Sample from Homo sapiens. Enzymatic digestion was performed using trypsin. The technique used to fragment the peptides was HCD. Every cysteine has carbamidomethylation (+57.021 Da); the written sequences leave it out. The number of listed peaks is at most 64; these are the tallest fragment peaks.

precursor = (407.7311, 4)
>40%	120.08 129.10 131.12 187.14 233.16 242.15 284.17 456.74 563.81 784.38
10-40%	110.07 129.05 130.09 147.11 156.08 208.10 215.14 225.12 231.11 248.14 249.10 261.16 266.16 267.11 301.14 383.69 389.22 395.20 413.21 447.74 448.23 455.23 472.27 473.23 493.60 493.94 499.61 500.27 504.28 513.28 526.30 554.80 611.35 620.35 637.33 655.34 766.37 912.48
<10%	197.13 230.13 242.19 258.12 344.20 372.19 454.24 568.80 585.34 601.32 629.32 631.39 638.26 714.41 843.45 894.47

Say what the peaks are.
H immonium at 110.07 | F immonium at 120.08 | y_1-H2O at 129.10 | y_1-NH3 at 130.09 | y_1 at 147.11 | internal LT-CO at 187.14 | internal LT-H2O at 197.13 | internal LT at 215.14 | b_2-NH3 at 225.12 | internal FL-CO at 233.16 | b_2 at 242.15 | internal LK at 242.19 | internal EH-H2O at 249.10 | internal FL at 261.16 | y_2-H2O at 266.16 | internal EH at 267.11 | y_2 at 284.17 | b_3-NH3 at 372.19 | y_6-H2O++ at 383.69 | b_3 at 389.22 | y_3-H2O at 395.20 | y_3 at 413.21 | y_7-H2O++ at 447.74 | y_7-NH3++ at 448.23 | y_7++ at 456.74 | internal TLKE at 472.27 | internal LKEE at 500.27 | y_8-H2O++ at 504.28 | y_8++ at 513.28 | y_4 at 526.30 | y_9-H2O++ at 554.80 | y_9++ at 563.81 | y_10-H2O++ at 611.35 | y_10++ at 620.35 | y_5-H2O at 637.33 | y_5 at 655.34 | y_6-H2O at 766.37 | y_6 at 784.38 | y_7-H2O at 894.47 | y_7 at 912.48

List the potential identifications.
{"LQFLTLKEEIEHK": "99%"}

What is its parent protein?
Zinc finger protein 280A (ZNF280A, P59817), residues 458 to 470.

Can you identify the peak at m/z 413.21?
m/z: 413.21 | Ion: y_3 | Description: the last 3 residues (EHK), charge 1+